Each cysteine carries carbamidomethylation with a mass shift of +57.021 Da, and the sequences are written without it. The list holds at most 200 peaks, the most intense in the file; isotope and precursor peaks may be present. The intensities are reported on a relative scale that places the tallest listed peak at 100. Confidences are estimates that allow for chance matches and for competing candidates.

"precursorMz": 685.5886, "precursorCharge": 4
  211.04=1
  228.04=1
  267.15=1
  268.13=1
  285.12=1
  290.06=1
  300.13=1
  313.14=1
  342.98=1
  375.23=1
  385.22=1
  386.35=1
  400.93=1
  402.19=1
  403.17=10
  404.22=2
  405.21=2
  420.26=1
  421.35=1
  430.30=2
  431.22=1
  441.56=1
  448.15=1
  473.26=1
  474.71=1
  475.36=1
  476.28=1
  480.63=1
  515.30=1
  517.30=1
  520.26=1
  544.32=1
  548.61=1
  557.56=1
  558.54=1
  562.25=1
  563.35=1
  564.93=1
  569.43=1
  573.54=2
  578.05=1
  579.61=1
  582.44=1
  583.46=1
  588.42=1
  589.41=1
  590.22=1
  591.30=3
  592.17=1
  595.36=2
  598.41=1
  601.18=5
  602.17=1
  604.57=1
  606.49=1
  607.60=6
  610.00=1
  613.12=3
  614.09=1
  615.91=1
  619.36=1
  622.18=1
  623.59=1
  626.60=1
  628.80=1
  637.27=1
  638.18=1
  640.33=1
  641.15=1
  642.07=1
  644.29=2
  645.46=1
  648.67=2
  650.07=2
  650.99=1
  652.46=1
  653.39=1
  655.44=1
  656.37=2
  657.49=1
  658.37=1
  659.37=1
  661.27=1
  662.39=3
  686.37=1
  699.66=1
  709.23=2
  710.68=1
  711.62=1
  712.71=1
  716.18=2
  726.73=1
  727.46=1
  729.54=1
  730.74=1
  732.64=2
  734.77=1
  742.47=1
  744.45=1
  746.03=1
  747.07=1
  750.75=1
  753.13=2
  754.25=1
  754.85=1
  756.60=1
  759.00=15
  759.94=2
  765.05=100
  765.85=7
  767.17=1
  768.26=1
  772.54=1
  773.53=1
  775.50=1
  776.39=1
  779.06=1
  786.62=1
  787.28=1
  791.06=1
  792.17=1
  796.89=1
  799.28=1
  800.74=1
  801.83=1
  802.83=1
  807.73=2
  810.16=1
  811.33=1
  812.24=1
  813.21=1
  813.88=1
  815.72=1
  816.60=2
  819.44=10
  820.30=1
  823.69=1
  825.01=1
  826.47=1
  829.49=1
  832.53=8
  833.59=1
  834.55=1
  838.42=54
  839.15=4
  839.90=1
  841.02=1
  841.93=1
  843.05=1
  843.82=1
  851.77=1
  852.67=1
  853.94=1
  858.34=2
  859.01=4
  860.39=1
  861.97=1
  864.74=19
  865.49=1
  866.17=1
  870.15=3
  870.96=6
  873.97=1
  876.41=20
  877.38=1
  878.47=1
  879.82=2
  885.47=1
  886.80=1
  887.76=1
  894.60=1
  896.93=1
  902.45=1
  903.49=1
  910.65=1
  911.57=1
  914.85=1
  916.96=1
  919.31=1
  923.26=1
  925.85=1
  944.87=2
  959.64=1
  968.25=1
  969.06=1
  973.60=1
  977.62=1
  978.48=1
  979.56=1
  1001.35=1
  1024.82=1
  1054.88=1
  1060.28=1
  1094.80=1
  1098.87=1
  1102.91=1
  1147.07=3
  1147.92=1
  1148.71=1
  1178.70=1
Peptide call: LNGYPFLDAKEEFTHTTLAADVMR
Confidence: 99%
Other possibilities: nothing close
Bond coverage: 9 of 23; Protein match: H(+)/Cl(-) exchange transporter 3 (Clcn3, P51791)
Ion assignments: {"403.17": "b7²⁺", "591.30": "y5", "592.17": "y5 isotope", "607.60": "y16³⁺", "662.39": "y6", "732.64": "y19³⁺", "759.00": "y20-H2O³⁺", "765.05": "y20³⁺", "819.44": "y21³⁺", "832.53": "y22-H2O³⁺ or y22-NH3³⁺", "838.42": "y22³⁺", "876.41": "y8", "877.38": "y8 isotope", "1147.07": "y20²⁺"}

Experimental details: Origin (species): Mus musculus. Brain membranes solubilized in ComplexioLyte 47, antibody affinity purification on magnetic beads, short SDS-PAGE, gel cut into >50 and <50 kDa sections, in-gel trypsin digestion; nano-C18 LC, Orbitrap Elite positive mode, CID top-10 DDA. The proteins underwent trypsin digestion. The mass spectrometer used was LTQ Orbitrap Elite, with CID as the fragmentation method. Low-resolution MS/MS; allow 0.5 m/z on fragment masses.